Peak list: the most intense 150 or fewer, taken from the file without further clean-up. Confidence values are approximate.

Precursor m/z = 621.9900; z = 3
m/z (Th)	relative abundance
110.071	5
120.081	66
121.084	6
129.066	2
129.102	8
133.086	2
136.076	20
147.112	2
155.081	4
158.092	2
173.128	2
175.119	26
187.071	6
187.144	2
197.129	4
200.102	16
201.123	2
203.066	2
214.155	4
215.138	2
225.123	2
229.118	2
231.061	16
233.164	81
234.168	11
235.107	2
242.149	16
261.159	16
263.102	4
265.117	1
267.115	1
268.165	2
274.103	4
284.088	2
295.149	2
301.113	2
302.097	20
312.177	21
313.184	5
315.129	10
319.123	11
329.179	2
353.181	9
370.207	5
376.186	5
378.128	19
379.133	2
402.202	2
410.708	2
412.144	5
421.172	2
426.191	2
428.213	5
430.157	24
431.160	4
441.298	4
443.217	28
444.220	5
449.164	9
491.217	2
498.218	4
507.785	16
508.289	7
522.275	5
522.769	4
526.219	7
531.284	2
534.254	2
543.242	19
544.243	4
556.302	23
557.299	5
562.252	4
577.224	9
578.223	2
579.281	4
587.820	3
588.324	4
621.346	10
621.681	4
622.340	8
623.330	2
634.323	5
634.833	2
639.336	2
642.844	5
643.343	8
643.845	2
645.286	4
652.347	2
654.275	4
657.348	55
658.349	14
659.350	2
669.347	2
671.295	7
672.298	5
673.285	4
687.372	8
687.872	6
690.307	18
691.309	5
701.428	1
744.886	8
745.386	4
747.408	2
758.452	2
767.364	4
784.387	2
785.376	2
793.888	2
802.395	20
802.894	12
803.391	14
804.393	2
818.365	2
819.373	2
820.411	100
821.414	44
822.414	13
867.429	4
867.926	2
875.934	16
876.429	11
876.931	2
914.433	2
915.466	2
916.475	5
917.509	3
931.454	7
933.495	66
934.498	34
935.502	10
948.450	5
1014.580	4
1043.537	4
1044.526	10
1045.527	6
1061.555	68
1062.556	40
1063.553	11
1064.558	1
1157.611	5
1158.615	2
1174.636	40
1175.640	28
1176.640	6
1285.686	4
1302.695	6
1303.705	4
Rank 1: IFDDAQLQIYTLMHR
Confidence: 0.90
Modifications: none
Chemical formula: C84H130N22O24S
Calculated mass: 1862.9349 Da
Share of listed intensity explained: 84%
Cleavages seen: 14 of 14
Observed mass: 1862.948 Da
Order not shown by the fragments: none
Marked peaks: 175.119 [y1+]; 312.177 [y2+]; 443.217 [y3+]; 556.302 [y4+]; 657.348 [y5+]; 329.179 [y5++]; 820.411 [y6+]; 410.708 [y6++]; 933.495 [y7+]; 1061.555 [y8+]; 531.284 [y8++]; 1174.636 [y9+]; 587.820 [y9++]; 1302.695 [y10+]; 687.372 [y11++]; 744.886 [y12++]; 802.395 [y13++]; 875.934 [y14++]; 261.159 [b2+]; 376.186 [b3+]; 491.217 [b4+]; 562.252 [b5+]; 690.307 [b6+]; 931.454 [b8+]; 1044.526 [b9+]; 158.092 [y1-NH3+]; 295.149 [y2-NH3+]; 426.191 [y3-NH3+]; 639.336 [y5-H2O+]; 402.202 [y6-NH3++]; 916.475 [y7-NH3+]; 1043.537 [y8-H2O+]; 522.275 [y8-H2O++]; 522.769 [y8-NH3++]; 1157.611 [y9-NH3+]; 642.844 [y10-H2O++]; 643.343 [y10-NH3++]; 793.888 [y13-NH3++]; 673.285 [b6-NH3+]; 785.376 [b7-H2O+]; 914.433 [b8-NH3+]; 233.164 [a2+]; 534.254 [a5+]; 187.071 [internal DA]; 187.144 [internal TL-CO]; 197.129 [internal TL-H2O]; 200.102 [internal AQ]; 203.066 [internal DD-CO]; 214.155 [internal QL-CO]; 215.138 [internal TL]; 231.061 [internal DD]; 235.107 [internal FD-CO]; 242.149 [internal QL]; 263.102 [internal FD]; 265.117 [internal YT]; 302.097 [internal DDA]; 313.184 [internal AQL]; 315.129 [internal DAQ]; 370.207 [internal QLQ]; 378.128 [internal FDD]; 428.213 [internal DAQL]; 430.157 [internal DDAQ]; 449.164 [internal FDDA]; 110.071 [immonium H]; 120.081 [immonium F]; 136.076 [immonium Y]; 121.084 [immonium F iso1]; 234.168 [a2+ iso1]; 379.133 [internal FDD iso1]; 431.160 [internal DDAQ iso1]; 444.220 [y3+ iso1]; 588.324 [y9++ iso1]; 643.845 [y10-NH3++ iso1]; 658.349 [y5+ iso1]; 659.350 [y5+ iso2]; 687.872 [y11++ iso1]; 691.309 [b6+ iso1]; 745.386 [y12++ iso1]; 802.894 [y13++ iso1]; 803.391 [y13++ iso2]; 821.414 [y6+ iso1]; 822.414 [y6+ iso2]; 876.429 [y14++ iso1]; 876.931 [y14++ iso2]; 934.498 [y7+ iso1]; 935.502 [y7+ iso2]; 1045.527 [b9+ iso1]; 1062.556 [y8+ iso1]; 1063.553 [y8+ iso2]; 1064.558 [y8+ iso3]; 1158.615 [y9-NH3+ iso1]; 1175.640 [y9+ iso1]; 1176.640 [y9+ iso2]; 1303.705 [y10+ iso1]

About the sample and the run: The sample is from Homo sapiens. Fragment ions were generated by HCD.